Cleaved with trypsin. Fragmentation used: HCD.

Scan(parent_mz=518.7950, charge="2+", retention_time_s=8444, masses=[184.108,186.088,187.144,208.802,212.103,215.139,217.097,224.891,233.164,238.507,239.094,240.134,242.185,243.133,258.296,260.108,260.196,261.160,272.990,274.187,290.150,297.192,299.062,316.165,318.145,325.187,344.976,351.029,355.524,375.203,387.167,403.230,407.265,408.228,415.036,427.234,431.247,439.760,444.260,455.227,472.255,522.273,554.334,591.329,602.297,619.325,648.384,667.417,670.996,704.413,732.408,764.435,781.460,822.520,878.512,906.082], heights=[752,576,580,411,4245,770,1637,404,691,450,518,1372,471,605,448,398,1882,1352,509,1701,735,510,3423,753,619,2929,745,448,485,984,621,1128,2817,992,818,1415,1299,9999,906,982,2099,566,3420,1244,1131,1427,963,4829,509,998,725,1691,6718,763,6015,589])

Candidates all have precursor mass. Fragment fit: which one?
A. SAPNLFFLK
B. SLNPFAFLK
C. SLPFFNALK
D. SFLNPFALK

A - SAPNLFFLK. Looking at matched b and y ions, we get 7 for A, 2 for B, 1 for C and 1 for D.

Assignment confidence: firm, 99%
Identified fragments: {"y2": 260.196, "y3": 407.265, "y4": 554.334, "y5": 667.417, "y6": 781.460, "y7": 878.512, "y7 2+": 439.760, "y2-H2O": 242.185, "y6-NH3": 764.435, "y7-NH3 2+": 431.247, "internal PN-CO": 184.108, "internal PN": 212.103, "internal LF-CO": 233.164, "internal LF": 261.160, "internal PNL": 325.187, "internal NLF": 375.203, "internal LFF": 408.228, "internal PNLF": 472.255, "internal NLFF": 522.273, "internal PNLFF": 619.325, "internal PNLFFL": 732.408}